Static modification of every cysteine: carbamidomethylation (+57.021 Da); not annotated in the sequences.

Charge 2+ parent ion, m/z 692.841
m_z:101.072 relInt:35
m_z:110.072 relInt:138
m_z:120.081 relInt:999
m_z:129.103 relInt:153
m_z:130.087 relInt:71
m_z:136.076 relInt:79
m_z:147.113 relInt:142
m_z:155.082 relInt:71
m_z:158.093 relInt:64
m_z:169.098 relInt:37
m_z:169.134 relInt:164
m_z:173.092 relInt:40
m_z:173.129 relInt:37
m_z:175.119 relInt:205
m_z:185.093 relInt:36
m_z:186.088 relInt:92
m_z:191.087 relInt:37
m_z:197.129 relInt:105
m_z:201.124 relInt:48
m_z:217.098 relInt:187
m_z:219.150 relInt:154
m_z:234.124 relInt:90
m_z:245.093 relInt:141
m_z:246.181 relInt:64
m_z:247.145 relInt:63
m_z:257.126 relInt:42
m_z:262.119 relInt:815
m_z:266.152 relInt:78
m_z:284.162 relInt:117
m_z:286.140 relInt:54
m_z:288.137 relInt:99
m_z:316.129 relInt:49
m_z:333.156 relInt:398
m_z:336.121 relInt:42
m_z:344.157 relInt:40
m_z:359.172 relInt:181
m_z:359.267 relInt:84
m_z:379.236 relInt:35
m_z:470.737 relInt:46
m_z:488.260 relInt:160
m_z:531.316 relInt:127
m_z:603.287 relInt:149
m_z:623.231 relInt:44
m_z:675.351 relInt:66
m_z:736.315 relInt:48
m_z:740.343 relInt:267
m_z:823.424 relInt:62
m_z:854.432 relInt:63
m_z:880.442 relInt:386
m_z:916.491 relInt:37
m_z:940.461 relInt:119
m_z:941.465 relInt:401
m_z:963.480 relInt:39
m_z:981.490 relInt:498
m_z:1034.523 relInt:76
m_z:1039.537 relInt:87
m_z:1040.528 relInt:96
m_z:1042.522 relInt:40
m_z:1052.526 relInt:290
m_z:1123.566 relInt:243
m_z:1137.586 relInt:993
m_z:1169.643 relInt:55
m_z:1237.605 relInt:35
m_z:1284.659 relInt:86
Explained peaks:
147.113,y1
246.181,y2
359.267,y3
531.316,y5
823.424,y7
880.442,y8
981.490,y9
1052.526,y10
1123.566,y11
1237.605,y12
262.119,b2
333.156,b3
129.103,y1-H2O
130.087,y1-NH3
963.480,y9-H2O
1034.523,y10-H2O
245.093,b2-NH3
316.129,b3-NH3
234.124,a2
155.082,internal AT-H2O
158.093,internal NA-CO
173.092,internal AT
186.088,internal NA
257.126,internal NAA
286.140,internal GDL
336.121,internal YGD
120.081,immonium F
136.076,immonium Y
Candidates:
* FNAATGEYGDLVK - 99%
Chemical formula: C62H93N15O21
Theoretical neutral mass: 1383.6670 Da
Share of listed intensity explained: 54%
Bond coverage: 10 of 12
Protein's organism: Streptomyces rimosus
Observed mass: 1383.667 Da
Specificity: one end was not made by the enzyme

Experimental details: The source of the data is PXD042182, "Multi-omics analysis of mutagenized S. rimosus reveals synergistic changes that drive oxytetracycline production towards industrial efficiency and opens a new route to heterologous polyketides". The material is from Streptomyces rimosus subsp. rimosus. Experimental condition: material: cells. Proteolytic enzyme: trypsin. Acquired on Q Exactive HF. Fragment peaks have been charge-reduced to 1+ wherever their charge could be determined.